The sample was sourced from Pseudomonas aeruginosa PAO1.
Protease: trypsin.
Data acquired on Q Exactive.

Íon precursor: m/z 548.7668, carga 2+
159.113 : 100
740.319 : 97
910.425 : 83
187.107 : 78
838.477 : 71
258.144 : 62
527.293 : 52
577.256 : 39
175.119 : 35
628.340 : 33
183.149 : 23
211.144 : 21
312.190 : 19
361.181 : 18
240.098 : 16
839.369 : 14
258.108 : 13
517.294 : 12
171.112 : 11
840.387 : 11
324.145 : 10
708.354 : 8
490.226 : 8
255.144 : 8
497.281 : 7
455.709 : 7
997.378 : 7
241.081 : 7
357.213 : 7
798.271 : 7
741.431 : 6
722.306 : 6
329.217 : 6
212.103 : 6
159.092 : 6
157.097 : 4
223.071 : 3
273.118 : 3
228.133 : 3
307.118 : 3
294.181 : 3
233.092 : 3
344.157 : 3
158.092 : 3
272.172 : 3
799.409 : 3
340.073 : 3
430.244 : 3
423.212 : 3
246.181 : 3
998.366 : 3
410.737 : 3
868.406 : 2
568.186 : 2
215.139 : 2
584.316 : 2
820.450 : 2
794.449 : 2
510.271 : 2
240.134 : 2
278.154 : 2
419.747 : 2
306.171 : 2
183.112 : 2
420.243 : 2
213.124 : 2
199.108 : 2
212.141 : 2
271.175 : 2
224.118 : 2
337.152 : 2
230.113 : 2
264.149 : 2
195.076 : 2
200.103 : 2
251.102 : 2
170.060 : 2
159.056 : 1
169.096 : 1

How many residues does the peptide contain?
Number of residues: 10.

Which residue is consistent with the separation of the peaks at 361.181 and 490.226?
The distance between the peaks is 129.045, which fits the residue mass of glutamate (E), 129.043.

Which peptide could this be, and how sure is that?
SVAVYSEADR (prob. 0.99)

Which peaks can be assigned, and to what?
158.092: y1-NH3 | 159.113: a2 | 169.096: b2-H2O | 171.112: int VA | 175.119: y1 | 187.107: b2 | 233.092: int YS-H2O | 240.134: b3-H2O | 251.102: int YS | 258.144: b3 | 273.118: y2-NH3 | 329.217: a4 | 344.157: y3-NH3 | 357.213: b4 | 361.181: y3 | 490.226: y4 | 577.256: y5 | 722.306: y6-H2O | 740.319: y6 | 910.425: y8